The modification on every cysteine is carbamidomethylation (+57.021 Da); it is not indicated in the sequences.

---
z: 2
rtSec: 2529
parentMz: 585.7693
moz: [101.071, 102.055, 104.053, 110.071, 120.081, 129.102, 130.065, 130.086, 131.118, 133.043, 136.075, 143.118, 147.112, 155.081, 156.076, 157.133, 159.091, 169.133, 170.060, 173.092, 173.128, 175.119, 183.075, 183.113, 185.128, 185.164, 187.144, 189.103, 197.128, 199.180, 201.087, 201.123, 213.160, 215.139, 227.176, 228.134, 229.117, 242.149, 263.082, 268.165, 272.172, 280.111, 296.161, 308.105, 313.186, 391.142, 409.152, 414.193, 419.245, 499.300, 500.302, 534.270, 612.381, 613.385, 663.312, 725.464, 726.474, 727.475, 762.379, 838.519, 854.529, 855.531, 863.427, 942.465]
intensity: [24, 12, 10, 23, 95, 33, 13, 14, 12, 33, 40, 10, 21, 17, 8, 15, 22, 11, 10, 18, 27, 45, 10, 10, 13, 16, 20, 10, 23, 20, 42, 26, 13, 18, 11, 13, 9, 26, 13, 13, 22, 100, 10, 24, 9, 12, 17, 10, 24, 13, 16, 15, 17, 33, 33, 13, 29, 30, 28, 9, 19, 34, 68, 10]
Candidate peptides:
1. CFTVEDIMR, 0.99
Modifications: only the fixed ones; Backbone bonds with an ion: 6 of 8; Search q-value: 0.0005; Residues the ladder does not order: C1-F2, I7-M8
Assignments: [(280.11, "a2"), (120.08, "imm(F)"), (863.43, "y7"), (175.12, "y1"), (663.31, "y5"), (133.04, "a1"), (762.38, "y6"), (419.25, "y3"), (308.11, "b2"), (409.15, "b3"), (534.27, "y4"), (102.06, "imm(E)"), (391.14, "b3-H2O"), (104.05, "imm(M)")]

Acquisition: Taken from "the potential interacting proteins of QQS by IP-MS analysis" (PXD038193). Organism(s): Arabidopsis thaliana. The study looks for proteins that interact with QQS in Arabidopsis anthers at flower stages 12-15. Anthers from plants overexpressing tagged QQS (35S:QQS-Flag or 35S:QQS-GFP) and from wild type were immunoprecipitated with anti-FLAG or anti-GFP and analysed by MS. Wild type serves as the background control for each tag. Recorded for this sample: material: anthers; time: flower stage 12-15; genotype: QQS overexpression (35S:QQS-Flag); extract: anti-FLAG immunoprecipitation. The proteins underwent trypsin digestion. Recorded with HCD fragmentation (instrument: LTQ).